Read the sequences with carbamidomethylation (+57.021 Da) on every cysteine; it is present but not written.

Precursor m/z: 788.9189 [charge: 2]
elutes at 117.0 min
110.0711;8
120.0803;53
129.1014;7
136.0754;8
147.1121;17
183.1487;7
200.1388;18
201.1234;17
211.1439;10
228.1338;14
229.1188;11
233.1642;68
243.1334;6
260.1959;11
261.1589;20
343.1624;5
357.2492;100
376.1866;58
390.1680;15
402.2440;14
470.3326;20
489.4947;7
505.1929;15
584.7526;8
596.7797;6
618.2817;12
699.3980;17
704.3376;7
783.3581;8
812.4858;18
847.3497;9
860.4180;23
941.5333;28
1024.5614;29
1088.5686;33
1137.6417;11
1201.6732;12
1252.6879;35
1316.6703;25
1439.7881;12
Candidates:
- FIDIM(ox)ELNDIPLK [99%]
Formula: C72H117N15O22S
Precursor error: +0.9 ppm
Cleavages seen: 10 of 12
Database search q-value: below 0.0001
Observed mass: 1575.823 Da
Order not shown by the fragments: F1-I2, N8-D9
Ions assigned: 147.11 is y1, 260.20 is y2, 357.25 is y3, 470.33 is y4, 699.40 is y6, 812.49 is y7, 941.53 is y8, 1088.57 is y9, 1316.67 is y11, 261.16 is b2, 376.19 is b3, 129.10 is y1-18, 1024.56 is y9-64, 1137.64 is y10-64, 860.42 is b7-18, 233.16 is a2, 183.15 is int(IP-28), 200.14 is int(LN-28), 201.12 is int(ID-28), 211.14 is int(IP), 228.13 is int(LN), 229.12 is int(ID), 243.13 is int(EL), 343.16 is int(LND), 390.17 is int(IM(ox)E), 505.19 is int(DIM(ox)E), 120.08 is immonium F

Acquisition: Taxonomy: Staphylococcus aureus. The peptides come from proteins digested with trypsin. The instrument was Orbitrap Fusion Lumos.